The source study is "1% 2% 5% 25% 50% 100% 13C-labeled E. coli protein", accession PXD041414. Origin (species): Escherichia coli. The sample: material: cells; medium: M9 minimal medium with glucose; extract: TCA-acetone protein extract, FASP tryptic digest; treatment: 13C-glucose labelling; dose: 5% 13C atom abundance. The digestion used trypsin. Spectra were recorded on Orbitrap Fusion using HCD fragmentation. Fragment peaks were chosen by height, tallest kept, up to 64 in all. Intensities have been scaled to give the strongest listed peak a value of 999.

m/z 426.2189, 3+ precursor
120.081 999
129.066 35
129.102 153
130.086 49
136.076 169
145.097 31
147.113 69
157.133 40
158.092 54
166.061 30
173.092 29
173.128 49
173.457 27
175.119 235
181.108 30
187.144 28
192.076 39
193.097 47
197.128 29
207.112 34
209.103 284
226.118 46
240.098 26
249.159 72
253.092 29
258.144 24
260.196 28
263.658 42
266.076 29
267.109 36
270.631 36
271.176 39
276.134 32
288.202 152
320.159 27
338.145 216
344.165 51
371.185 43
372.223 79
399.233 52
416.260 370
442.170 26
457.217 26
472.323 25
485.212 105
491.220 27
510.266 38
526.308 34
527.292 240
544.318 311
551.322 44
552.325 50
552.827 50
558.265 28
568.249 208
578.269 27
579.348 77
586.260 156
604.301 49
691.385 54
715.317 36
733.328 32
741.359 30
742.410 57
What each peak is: 175.119 (y1 +R) | 288.202 (y2 +L) | 416.260 (y3 +Q) | 544.318 (y4 +Q) | 691.385 (y5 +F) | 209.103 (b2 +AH) | 338.145 (b3 +E) | 485.212 (b4 +F) | 586.260 (b5 +T) | 733.328 (b6 +F) | 158.092 (y1-NH3) | 271.176 (y2-NH3) | 399.233 (y3-NH3) | 526.308 (y4-H2O) | 527.292 (y4-NH3) | 568.249 (b5-H2O) | 715.317 (b6-H2O) | 181.108 (a2) | 457.217 (a4) | 558.265 (a5) | 267.109 (HE internal) | 276.134 (FQ internal) | 120.081 (imm. F)
Possible identities:
- AHEFTFQQLR	very strong, 99%
Modifications: none | Formula: C58H85N17O16 | Mass error: -0.9 ppm | Matched intensity: 66% | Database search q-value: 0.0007 | Protein: Dihydroorotate dehydrogenase (quinone) (pyrD, P0A7E2) | Location: 18-27 | Neutral mass: 1275.635 Da | Residues whose order the peaks leave open: A1-H2